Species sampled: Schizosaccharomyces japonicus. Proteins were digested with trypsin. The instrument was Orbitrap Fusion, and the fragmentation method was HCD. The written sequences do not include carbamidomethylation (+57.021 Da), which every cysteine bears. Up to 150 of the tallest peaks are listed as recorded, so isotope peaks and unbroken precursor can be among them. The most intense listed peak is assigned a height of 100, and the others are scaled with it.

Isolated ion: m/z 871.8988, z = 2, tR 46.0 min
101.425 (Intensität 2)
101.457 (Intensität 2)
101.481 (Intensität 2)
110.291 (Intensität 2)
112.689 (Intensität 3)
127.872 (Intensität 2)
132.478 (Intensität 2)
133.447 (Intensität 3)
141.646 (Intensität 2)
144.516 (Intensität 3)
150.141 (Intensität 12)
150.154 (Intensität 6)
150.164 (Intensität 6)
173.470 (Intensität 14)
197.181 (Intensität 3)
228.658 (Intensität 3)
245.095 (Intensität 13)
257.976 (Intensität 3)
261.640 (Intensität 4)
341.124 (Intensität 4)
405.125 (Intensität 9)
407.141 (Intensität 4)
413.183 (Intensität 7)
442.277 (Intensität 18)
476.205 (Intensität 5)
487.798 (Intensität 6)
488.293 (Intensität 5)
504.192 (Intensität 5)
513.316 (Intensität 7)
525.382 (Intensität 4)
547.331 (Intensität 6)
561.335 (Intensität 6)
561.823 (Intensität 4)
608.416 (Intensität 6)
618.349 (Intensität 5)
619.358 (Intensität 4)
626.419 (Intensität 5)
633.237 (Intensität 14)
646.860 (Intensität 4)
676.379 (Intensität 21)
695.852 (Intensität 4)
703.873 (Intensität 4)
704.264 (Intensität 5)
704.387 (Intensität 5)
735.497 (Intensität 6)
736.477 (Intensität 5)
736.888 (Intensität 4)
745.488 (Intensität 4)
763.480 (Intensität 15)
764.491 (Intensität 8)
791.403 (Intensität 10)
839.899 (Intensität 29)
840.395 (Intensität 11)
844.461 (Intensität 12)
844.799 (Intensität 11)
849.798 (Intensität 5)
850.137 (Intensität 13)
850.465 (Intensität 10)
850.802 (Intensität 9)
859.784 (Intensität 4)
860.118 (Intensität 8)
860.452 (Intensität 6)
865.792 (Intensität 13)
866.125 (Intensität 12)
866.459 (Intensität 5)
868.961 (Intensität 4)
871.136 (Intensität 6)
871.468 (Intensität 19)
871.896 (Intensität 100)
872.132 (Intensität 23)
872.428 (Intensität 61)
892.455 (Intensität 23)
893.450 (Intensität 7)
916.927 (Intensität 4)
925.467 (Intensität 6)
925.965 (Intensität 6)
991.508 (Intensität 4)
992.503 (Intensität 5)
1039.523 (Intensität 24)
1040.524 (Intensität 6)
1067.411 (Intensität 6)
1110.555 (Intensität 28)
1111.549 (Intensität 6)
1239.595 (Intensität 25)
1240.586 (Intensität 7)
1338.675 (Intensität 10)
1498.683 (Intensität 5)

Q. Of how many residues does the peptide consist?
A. Peptide length = 15 residues.

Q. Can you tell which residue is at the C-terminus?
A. R, arginine.

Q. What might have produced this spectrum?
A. PM[+15.9949]CVEAFTDYAPLGR
ID confidence: confident

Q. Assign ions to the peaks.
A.
245.095	b2
341.124	b3-CH4SO
405.125	b3
407.141	internal-M[+15.9949]CV
442.277	y4
504.192	b4
513.316	y5
633.237	b5
676.379	y6
704.264	b6
791.403	y7
839.899	p-CH4SO^2
840.395	p-CH4SO^2+i
871.896	p^2
892.455	y8
1039.523	y9
1040.524	y9+i
1067.411	b9
1110.555	y10
1111.549	y10+i
1239.595	y11
1338.675	y12
1498.683	y13

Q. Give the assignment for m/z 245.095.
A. Peak at m/z 245.095, assigned b2: the first 2 residues (PM), charge 1+.

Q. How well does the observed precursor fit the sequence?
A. Compared with the calculated m/z (871.8975), the error amounts to +1.5 ppm.